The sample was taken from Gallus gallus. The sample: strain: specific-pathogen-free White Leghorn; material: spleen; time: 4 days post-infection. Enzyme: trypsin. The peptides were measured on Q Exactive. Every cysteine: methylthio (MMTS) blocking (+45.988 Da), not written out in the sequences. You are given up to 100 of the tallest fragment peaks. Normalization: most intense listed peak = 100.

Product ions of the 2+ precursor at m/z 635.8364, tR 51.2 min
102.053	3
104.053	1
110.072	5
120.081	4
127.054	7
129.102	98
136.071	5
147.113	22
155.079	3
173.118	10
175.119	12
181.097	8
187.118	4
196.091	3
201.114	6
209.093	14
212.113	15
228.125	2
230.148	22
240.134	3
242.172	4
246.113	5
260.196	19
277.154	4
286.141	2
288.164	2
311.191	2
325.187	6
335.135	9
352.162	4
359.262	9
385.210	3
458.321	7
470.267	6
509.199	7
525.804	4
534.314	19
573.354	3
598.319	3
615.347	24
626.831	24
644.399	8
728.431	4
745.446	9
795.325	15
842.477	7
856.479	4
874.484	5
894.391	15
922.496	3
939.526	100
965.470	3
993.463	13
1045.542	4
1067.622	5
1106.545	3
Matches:
1. QPGNETADVVLK (99%)
PTMs: none; Formula: C54H91N15O20; Calculated mass: 1269.6565 Da; Precursor error: +1.4 ppm; Share of listed intensity explained: 46%; Protein: Prefoldin subunit 3 (PICALML, A0A8V0YTK5); Position in protein: 102-113; Taxon: Gallus gallus; Neutral mass: 1269.658 Da; Stretches of unproven order: Q1-P2, G3-N4, D8-V9
Labelled peaks: 102.05 imm(E), 129.10 y1-H2O, 147.11 y1, 209.09 b2-NH3, 260.20 y2, 286.14 internal ADV, 359.26 y3, 385.21 internal ADVV, 509.20 b5-NH3, 573.35 y5, 626.83 p-H2O++, 644.40 y6, 728.43 y7-NH3, 745.45 y7, 795.33 b8-H2O, 856.48 y8-H2O, 874.48 y8, 894.39 b9-H2O, 993.46 b10-H2O, 1045.54 y10, 1106.55 b11-H2O